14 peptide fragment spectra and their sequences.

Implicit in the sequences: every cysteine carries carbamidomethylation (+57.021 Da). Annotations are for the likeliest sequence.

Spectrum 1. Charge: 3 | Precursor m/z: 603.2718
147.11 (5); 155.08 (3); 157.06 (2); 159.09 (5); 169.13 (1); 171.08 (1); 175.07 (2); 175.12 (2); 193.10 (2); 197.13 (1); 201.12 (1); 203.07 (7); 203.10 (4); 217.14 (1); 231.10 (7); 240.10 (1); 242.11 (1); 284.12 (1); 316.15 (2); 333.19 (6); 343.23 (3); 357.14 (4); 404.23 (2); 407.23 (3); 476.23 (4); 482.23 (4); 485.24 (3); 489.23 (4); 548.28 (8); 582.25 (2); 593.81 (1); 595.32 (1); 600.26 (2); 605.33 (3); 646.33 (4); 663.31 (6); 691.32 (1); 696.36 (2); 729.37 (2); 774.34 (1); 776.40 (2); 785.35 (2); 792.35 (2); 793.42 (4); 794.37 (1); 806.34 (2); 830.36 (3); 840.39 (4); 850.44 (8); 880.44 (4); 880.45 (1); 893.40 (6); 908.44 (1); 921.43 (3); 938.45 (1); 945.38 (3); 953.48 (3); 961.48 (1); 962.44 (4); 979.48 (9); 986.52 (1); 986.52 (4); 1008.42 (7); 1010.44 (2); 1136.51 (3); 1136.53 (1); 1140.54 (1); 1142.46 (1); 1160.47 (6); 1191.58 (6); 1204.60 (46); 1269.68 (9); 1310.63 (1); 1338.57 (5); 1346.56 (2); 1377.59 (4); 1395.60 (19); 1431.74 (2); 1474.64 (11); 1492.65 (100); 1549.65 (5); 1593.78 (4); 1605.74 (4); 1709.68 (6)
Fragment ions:
ion	m/z
y14	1492.65
y13	1395.60
y14-H2O	1474.64
y5	548.28
y9	1008.42
internal TE	231.10
b2	203.07
y6	663.31
y2	333.19
y8	893.40
W immonium	159.09
y12	1338.57
y1	147.11
internal PGSD	357.14
internal TE-CO	203.10
y15	1605.74
y13-H2O	1377.59
internal PG	155.08
internal PGSDK	485.24
a2	175.07
y7	792.35
internal PGSDKD	600.26
b3	316.15
y3	404.23
y15-H2O++	794.37
y10	1136.53
y7-H2O	774.34
internal PGS	242.11
Possible peptides:
1. SDLPGSDKDTEDGSAWK (confident, 99%)
Mods: none
Error: +1.5 ppm
Intensity explained: 53%
Observed mass: 1806.794 Da

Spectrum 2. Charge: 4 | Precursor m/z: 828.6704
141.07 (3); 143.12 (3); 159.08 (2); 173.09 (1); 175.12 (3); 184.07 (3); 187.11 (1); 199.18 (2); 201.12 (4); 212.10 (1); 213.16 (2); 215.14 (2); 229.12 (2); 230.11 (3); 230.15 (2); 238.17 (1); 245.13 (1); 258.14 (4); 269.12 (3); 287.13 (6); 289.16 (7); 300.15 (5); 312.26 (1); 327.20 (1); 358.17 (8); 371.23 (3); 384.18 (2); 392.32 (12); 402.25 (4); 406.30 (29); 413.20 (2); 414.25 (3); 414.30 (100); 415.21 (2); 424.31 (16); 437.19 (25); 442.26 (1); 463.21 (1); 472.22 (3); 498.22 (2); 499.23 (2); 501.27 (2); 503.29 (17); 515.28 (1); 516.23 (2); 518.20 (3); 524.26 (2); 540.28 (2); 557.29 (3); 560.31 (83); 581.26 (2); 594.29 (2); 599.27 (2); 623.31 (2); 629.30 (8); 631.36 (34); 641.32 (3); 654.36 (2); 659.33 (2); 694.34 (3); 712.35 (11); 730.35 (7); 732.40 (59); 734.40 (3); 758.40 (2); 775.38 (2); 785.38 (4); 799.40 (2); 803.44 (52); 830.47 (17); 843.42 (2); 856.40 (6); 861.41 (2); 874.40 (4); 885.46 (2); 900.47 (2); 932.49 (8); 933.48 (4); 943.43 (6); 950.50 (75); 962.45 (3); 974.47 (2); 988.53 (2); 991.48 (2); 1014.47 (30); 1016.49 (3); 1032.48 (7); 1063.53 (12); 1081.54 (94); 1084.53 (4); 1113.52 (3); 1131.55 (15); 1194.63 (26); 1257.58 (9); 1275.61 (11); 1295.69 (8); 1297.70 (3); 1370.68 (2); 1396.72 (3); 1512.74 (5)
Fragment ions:
ion	m/z
y10	1081.54
y5	560.31
y9	950.50
y7	732.40
y8	803.44
y6	631.36
b11-H2O	1014.47
y11	1194.63
y4	503.29
b12	1131.55
y10-H2O	1063.53
b14	1275.61
b14-H2O	1257.58
y12	1295.69
b4	358.17
y9-H2O	932.49
y2	289.16
b11	1032.48
b3	287.13
b9-H2O	856.40
b10-H2O	943.43
internal IAD	300.15
b9	874.40
internal DL-CO	201.12
y9-NH3	933.48
y3	402.25
internal SAV	258.14
y13	1396.72
b5	518.20
b2-H2O	141.07
b3-H2O	269.12
y1	175.12
b12-H2O	1113.52
internal SGII	371.23
internal TQ	230.11
y16-H2O++	861.41
internal DL	229.12
b15-H2O	1370.68
b2	159.08
internal IT	215.14
internal VS	187.11
internal TQ-H2O	212.10
internal TA	173.09
internal IM	245.13
Possible peptides:
1. GTQACITAASAVSGIIADLDTTIMFATAGTLNR (confident, 99%)
Mods: only the fixed ones
Error: -0.4 ppm
Intensity explained: 66%
Observed mass: 3310.652 Da

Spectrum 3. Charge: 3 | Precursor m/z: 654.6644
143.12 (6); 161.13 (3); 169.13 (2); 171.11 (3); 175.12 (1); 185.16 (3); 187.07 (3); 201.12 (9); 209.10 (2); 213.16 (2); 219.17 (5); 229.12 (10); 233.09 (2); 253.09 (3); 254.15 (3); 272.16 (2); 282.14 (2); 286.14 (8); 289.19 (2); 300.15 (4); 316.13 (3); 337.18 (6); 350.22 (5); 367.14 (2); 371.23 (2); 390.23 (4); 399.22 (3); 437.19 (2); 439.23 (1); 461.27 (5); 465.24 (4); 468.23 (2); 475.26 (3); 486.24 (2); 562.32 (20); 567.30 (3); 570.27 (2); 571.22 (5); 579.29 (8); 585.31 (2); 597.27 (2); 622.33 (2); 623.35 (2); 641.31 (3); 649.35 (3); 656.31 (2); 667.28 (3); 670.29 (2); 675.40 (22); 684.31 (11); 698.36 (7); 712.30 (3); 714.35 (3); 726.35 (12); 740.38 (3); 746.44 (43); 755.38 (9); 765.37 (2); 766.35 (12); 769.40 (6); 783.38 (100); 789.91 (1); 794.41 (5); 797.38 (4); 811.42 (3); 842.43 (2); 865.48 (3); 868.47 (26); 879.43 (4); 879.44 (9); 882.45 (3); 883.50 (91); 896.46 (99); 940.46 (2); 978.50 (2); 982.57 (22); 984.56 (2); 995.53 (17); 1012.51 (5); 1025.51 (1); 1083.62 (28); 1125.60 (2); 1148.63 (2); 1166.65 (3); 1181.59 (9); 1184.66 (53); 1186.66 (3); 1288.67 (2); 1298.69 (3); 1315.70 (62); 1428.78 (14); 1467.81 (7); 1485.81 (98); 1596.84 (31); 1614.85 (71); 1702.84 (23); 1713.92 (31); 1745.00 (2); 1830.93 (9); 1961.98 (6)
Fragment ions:
ion	m/z
y14	1702.84
y15	1830.93
p	1961.98
y6	769.40
y13++	794.41
y8	1012.51
y4	475.26
y10	1288.67
y9	1125.60
b6-H2O	656.31
y5	622.33
y1	175.12
Possible peptides:
1. MKDALDYLKDFFSNVR (probable, 90%)
Mods: none
Error: -0.2 ppm
Intensity explained: 6%
Observed mass: 1960.971 Da

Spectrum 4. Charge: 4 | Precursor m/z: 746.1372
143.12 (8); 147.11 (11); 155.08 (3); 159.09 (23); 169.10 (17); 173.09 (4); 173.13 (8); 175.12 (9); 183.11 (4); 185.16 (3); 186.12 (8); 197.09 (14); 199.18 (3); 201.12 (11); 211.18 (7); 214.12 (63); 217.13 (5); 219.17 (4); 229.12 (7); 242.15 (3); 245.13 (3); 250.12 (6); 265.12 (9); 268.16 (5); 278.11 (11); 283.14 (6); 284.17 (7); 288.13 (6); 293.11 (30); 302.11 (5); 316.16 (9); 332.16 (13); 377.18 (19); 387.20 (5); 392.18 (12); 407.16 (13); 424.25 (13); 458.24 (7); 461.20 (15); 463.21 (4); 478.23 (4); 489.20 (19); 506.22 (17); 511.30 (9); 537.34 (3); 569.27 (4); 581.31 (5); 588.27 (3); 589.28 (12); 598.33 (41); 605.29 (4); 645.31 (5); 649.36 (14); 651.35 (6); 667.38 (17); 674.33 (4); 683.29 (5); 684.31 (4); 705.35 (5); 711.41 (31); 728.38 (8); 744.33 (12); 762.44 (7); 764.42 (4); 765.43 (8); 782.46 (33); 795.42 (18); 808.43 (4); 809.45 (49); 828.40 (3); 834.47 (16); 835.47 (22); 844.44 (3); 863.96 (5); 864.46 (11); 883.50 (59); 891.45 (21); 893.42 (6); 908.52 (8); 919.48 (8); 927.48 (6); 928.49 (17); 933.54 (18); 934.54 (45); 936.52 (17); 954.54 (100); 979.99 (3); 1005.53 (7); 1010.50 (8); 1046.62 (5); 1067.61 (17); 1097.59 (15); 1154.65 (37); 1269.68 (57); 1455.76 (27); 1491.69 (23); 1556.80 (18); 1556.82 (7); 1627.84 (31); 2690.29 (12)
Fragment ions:
ion	m/z
b9	934.54
b8	835.47
b3-H2O++	169.10
b6	667.38
b10	1097.59
y5	649.36
b24-NH3	2690.29
y1	147.11
y8	1005.53
y6	762.44
y11-H2O++	705.35
b7	764.42
b18-H2O++	979.99
Possible peptides:
1. KPEAQLPAVYPFAAAMYQNELFNLQK (probable, 90%)
Mods: none
Error: +1.3 ppm
Intensity explained: 13%
Observed mass: 2980.520 Da

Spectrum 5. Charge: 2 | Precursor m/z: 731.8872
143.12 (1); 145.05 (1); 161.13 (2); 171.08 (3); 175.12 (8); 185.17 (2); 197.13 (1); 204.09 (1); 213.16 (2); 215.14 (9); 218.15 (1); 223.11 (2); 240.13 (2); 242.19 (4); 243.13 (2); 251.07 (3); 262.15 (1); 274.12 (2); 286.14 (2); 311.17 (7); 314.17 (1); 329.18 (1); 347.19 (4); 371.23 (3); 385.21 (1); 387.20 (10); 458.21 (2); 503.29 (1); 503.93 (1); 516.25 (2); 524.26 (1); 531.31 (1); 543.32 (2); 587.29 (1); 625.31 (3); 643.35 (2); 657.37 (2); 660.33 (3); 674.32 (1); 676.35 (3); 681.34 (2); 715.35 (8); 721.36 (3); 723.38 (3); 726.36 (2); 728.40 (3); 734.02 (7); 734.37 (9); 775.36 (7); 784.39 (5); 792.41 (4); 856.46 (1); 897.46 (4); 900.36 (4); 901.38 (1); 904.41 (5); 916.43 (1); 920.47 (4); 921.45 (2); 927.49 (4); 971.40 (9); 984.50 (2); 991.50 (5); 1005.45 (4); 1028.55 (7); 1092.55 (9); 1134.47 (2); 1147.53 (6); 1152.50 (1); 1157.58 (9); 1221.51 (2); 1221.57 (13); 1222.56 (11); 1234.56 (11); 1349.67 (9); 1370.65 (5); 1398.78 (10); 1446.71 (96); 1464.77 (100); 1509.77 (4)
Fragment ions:
ion	m/z
y11	1221.57
y10	1092.55
y12	1349.67
y1	175.12
y10-CH4SO	1028.55
y9	991.50
y8	920.47
b2	242.19
y7	792.41
y6	721.36
y7-CH4SO	728.40
p-NH3++	723.38
b3	371.23
y6-CH4SO	657.37
b5	543.32
y8-CH4SO	856.46
y2	262.15
y4	503.29
Possible peptides:
1. IKETAQAM(ox)AQLSR (probable, 90%)
Mods: oxidation on M8
Error: -0.8 ppm
Intensity explained: 17%
Observed mass: 1461.760 Da

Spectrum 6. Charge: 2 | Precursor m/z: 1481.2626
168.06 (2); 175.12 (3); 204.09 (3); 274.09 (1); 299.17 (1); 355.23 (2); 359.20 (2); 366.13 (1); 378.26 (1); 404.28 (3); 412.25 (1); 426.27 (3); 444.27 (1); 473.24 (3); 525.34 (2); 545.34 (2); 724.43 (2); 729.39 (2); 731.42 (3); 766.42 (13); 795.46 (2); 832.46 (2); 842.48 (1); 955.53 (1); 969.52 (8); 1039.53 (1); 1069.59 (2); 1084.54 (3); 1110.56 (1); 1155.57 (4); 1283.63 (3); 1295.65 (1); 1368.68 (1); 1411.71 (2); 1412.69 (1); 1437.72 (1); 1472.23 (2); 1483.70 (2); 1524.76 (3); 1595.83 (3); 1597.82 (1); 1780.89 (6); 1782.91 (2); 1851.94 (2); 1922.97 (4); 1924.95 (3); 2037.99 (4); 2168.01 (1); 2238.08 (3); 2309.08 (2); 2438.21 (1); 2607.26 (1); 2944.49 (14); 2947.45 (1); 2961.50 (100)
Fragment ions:
ion	m/z
p	2961.50
y8	969.52
y16	1780.89
y18	1922.97
y10	1155.57
y19	2037.99
y14	1595.83
y11	1283.63
y21	2238.08
b4	426.27
y13	1524.76
y9	1084.54
y1	175.12
y6	731.42
y7	832.46
y5	545.34
y12	1411.71
y22	2309.08
b5	525.34
b7	724.43
p-H2O++	1472.23
b3	355.23
b8	795.46
y17	1851.94
internal QAV	299.17
y25	2607.26
internal LQAV	412.25
b11	1110.56
b15	1437.72
b10	1039.53
Possible peptides:
1. ILQAVQAAEDAAGQALQQADHTWATVVR (confident, 99%)
Mods: none
Error: +0.1 ppm
Intensity explained: 73%
Observed mass: 2960.511 Da

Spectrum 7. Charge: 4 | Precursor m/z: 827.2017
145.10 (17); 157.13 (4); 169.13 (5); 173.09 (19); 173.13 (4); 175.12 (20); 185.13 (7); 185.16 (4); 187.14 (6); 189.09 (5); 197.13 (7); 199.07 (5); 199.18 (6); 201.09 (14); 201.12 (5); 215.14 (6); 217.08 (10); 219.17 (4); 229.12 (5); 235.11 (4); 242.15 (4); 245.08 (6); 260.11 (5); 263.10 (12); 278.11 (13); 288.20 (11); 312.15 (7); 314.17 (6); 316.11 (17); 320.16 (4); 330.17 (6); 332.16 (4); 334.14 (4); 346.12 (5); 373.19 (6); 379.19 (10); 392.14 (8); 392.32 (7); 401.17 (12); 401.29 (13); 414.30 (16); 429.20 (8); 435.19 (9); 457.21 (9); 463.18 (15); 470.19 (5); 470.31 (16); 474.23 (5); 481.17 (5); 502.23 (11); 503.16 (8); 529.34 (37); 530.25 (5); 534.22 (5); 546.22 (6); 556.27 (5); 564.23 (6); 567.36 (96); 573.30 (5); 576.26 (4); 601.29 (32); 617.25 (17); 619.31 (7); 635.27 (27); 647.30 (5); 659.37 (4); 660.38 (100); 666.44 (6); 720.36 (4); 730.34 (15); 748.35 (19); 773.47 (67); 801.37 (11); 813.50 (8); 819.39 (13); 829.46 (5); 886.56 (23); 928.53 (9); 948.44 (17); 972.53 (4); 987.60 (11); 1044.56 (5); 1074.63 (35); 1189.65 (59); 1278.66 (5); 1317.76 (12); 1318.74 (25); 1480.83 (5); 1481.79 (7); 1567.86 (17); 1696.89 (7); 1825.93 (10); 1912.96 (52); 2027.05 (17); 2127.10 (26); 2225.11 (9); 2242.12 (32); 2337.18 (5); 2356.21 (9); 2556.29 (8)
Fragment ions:
ion	m/z
y5	567.36
b21++	1189.65
b5	601.29
y1	175.12
y4	470.31
b6	730.34
b4	502.23
b7	801.37
y8	928.53
y7	813.50
a2	197.13
y6	666.44
a5	573.30
a4	474.23
Possible peptides:
1. (pyro)-QLYNVEATSYALLALLQLKDFDFVPPVVR (probable, 90%)
Mods: cyclisation to pyroglutamate on the N-terminus
Error: +0.9 ppm
Intensity explained: 22%
Observed mass: 3304.778 Da

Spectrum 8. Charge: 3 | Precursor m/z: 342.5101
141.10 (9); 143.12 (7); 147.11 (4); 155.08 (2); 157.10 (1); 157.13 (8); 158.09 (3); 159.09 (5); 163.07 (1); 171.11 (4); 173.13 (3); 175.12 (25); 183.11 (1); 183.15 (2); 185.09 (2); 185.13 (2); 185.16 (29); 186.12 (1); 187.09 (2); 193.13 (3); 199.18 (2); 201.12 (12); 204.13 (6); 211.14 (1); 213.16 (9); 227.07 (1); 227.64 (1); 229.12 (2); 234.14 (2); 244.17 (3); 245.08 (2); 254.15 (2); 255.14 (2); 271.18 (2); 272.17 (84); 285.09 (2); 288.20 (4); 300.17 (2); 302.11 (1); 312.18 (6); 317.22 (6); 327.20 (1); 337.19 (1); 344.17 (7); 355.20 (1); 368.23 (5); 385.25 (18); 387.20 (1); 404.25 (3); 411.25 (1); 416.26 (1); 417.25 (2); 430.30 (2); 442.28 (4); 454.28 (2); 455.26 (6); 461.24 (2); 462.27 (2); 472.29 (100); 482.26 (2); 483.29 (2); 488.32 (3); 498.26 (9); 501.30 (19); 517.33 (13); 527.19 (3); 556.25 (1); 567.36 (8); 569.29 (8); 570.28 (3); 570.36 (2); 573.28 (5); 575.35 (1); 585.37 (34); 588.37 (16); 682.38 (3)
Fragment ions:
ion	m/z
y1	175.12
a2	201.12
y3	498.26
y4	569.29
y2	312.18
W immonium	159.09
y5	682.38
y1-NH3	158.09
b2	229.12
Possible peptides:
1. VEDLAWHR (probable, 90%)
Mods: none
Error: -0.5 ppm
Intensity explained: 13%
Observed mass: 1024.508 Da

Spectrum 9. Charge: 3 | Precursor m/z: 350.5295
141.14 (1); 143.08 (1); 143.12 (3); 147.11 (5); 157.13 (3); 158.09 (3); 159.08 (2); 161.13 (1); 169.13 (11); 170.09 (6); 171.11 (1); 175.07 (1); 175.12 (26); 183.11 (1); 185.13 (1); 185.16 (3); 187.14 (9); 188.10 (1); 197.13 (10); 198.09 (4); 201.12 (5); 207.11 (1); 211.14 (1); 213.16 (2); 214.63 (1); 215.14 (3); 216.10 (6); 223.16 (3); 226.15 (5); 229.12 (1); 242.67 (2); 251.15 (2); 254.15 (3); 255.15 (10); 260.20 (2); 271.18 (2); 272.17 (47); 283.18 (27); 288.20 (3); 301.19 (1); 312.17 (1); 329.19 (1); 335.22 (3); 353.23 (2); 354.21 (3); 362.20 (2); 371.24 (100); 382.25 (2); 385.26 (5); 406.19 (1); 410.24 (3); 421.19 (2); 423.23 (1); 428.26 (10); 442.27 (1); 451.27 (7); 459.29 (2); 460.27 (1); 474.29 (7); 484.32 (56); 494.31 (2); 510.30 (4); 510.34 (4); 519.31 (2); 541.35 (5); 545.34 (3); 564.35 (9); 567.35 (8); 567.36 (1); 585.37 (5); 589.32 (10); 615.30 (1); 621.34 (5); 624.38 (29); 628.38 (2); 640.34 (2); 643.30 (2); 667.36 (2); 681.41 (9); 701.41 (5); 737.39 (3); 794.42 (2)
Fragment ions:
ion	m/z
y1	147.11
y7	737.39
b5	410.24
y8	794.42
a5	382.25
y2	260.20
y6	640.34
b2	143.08
Possible peptides:
1. AALGPEGHGIK (probable, 90%)
Mods: none
Error: +0.1 ppm
Intensity explained: 4%
Observed mass: 1048.567 Da

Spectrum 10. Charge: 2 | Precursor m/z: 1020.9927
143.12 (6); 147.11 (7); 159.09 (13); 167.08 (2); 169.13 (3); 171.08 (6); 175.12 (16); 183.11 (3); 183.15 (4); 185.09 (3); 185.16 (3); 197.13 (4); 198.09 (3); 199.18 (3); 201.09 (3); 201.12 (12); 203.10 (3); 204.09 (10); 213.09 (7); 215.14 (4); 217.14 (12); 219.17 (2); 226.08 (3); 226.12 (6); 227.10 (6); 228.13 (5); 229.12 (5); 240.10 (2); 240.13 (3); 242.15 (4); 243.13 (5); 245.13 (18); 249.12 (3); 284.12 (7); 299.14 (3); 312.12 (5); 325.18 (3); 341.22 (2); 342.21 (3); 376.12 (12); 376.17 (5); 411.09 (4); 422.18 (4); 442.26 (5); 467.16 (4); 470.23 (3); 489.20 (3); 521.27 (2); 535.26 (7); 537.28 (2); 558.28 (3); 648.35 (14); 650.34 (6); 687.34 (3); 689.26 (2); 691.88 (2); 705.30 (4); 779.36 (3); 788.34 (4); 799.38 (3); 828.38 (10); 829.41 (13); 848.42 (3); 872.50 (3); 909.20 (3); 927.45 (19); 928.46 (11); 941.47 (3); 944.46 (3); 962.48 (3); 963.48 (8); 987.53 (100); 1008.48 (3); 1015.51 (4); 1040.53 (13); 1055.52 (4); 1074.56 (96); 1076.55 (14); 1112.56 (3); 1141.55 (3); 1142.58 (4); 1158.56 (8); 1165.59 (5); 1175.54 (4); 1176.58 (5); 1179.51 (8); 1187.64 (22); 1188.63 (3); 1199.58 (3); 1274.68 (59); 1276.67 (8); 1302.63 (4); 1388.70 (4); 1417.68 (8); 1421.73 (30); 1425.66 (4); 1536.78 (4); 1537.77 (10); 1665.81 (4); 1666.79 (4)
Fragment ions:
ion	m/z
y8	987.53
y9	1074.56
y11	1274.68
y12	1421.73
y10	1187.64
b2	245.13
y1	175.12
y5	648.35
internal MED	376.12
internal SL	201.12
a2	217.14
y4	535.26
internal PE	227.10
internal EI	243.13
b3	376.17
y3	422.18
y14	1665.81
y13	1536.78
internal EI-CO	215.14
internal LMED	489.20
internal SL-H2O	183.11
internal SP	185.09
internal SP-H2O	167.08
Possible peptides:
1. MLMEDFSLSPEIILSCR (confident, 99%)
Mods: only the fixed ones
Error: -1.1 ppm
Intensity explained: 53%
Observed mass: 2039.971 Da

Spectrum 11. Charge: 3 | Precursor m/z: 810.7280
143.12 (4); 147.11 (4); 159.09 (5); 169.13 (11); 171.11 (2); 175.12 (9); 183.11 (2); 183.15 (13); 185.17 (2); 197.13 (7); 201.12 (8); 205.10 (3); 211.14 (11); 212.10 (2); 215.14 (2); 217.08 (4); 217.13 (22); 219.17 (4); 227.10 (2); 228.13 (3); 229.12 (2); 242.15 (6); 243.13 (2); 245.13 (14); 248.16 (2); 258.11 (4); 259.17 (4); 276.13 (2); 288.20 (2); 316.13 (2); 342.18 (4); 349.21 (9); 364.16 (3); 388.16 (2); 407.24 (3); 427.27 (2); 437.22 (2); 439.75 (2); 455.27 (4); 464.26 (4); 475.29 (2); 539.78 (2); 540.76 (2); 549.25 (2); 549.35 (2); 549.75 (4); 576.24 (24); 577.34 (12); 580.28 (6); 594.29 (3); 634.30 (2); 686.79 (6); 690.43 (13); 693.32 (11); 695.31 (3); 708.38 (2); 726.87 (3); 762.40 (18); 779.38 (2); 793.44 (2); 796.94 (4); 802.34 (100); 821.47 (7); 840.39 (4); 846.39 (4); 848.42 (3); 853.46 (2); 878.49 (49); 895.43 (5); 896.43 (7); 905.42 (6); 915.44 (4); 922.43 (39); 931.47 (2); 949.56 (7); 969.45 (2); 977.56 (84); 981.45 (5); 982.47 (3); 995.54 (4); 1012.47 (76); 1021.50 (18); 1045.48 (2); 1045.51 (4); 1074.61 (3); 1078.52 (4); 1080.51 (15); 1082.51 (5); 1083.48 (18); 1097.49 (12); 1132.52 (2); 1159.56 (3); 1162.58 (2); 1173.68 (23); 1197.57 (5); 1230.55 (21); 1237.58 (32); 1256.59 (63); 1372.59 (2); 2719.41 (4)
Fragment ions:
ion	m/z
y8	922.43
y11	1237.58
y7	762.40
y9	1021.50
b9	1080.51
y3	349.21
b8	981.45
y1	147.11
b5	594.29
a2	205.10
b3-H2O	316.13
y10-H2O	1132.52
y2	248.16
Possible peptides:
1. MTTLFCINVLSEVCGQDITTK (confident, 99%)
Mods: only the fixed ones
Error: -0.8 ppm
Intensity explained: 16%
Observed mass: 2429.162 Da

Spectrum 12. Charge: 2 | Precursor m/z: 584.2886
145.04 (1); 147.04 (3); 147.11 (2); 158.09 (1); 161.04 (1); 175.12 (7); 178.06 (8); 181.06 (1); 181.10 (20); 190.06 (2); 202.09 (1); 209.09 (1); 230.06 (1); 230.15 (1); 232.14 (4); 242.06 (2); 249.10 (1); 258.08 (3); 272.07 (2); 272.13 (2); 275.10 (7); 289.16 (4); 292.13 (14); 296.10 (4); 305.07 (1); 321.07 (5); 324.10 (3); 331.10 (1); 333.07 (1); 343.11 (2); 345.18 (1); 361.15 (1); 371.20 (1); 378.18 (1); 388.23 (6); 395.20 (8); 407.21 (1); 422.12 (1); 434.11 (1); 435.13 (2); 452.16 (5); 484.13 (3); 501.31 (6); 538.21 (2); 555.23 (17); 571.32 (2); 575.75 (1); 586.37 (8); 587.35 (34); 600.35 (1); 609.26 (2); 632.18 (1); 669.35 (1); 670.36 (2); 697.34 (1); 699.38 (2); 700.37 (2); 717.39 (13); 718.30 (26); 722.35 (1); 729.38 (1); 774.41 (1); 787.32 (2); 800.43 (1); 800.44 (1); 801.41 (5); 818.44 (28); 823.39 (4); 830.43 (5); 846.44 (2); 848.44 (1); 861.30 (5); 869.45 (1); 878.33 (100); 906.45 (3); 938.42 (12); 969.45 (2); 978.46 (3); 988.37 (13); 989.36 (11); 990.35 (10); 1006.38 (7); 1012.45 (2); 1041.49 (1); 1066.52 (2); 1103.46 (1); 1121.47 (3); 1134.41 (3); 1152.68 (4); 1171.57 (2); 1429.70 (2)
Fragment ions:
ion	m/z
y8	938.42
y1	175.12
y7	823.39
y9	1066.52
y6	722.35
y3	407.21
y1-NH3	158.09
b2	230.15
b3	345.18
Possible peptides:
1. TKDTLSDMTR (probable, 90%)
Mods: none
Error: +2.1 ppm
Intensity explained: 6%
Observed mass: 1166.563 Da

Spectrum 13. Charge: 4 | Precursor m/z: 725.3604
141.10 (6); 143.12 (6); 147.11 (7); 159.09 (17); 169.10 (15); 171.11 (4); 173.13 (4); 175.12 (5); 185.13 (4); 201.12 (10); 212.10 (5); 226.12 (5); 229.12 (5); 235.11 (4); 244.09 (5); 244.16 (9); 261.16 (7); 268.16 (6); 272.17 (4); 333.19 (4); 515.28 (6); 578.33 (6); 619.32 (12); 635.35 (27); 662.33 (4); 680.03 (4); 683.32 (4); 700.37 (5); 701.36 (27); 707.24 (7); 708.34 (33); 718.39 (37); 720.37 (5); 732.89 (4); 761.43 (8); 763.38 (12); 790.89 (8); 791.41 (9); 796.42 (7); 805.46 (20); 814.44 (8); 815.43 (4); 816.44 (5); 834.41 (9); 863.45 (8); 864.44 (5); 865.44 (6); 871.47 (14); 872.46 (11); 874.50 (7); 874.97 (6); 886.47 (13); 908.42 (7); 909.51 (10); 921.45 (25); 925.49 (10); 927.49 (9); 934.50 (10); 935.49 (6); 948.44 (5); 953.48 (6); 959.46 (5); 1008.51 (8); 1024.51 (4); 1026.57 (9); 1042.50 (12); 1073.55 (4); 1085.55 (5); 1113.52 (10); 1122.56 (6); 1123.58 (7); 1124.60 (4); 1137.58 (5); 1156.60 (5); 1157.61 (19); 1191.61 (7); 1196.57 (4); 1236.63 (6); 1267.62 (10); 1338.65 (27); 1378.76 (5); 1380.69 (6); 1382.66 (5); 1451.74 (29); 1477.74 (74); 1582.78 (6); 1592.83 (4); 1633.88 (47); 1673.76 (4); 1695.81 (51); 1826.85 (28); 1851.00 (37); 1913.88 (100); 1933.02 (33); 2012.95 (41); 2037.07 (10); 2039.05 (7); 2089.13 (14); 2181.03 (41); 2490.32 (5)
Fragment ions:
ion	m/z
y17	1913.88
y15	1695.81
y20	2181.03
y18	2012.95
b7	718.39
y13	1451.74
y16	1826.85
b7-NH3	701.36
y12	1338.65
b9	886.47
y19++	1042.50
b6	619.32
y11	1267.62
y14++	790.89
y7	863.45
internal VPA	268.16
y17-H2O++	948.44
b2-NH3	226.12
b7-H2O	700.37
y1	175.12
y2	272.17
y10	1196.57
b8	815.43
Possible peptides:
1. KNFATGVPAVSMDELAAFADSYGQRPR (confident, 99%)
Mods: none
Error: -0.2 ppm
Intensity explained: 38%
Observed mass: 2897.412 Da

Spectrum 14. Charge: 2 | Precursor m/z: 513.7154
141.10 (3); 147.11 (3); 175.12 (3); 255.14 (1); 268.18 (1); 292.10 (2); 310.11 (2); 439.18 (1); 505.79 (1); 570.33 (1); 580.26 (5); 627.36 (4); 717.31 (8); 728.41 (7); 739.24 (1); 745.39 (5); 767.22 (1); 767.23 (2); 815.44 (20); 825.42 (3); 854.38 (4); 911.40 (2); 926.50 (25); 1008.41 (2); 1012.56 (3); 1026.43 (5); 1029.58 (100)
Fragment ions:
ion	m/z
y5	717.31
p	1026.43
y4	580.26
y6	854.38
y1	147.11
b3	310.11
y7	911.40
b6	767.23
b3-H2O	292.10
a6	739.24
Possible peptides:
1. DGHHCCLK (probable, 90%)
Mods: only the fixed ones
Error: -0.8 ppm
Intensity explained: 16%
Observed mass: 1025.416 Da

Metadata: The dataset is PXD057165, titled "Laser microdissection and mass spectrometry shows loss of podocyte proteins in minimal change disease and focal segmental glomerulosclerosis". The sample originates from Homo sapiens. Observational proteomic study comparing podocyte proteins in laser-microdissected glomeruli from kidney biopsies of adults with minimal change disease and primary focal segmental glomerulosclerosis against membranous nephropathy (proteinuric control) and time-zero kidney transplant biopsies (nonproteinuric control). Each case was processed and analysed separately by label-free LC-MS/MS. Conditions of this sample: material: kidney glomeruli (laser-microdissected, FFPE biopsy); clinical group: membranous nephropathy. Cleaved with trypsin. The measurements were made on Q Exactive.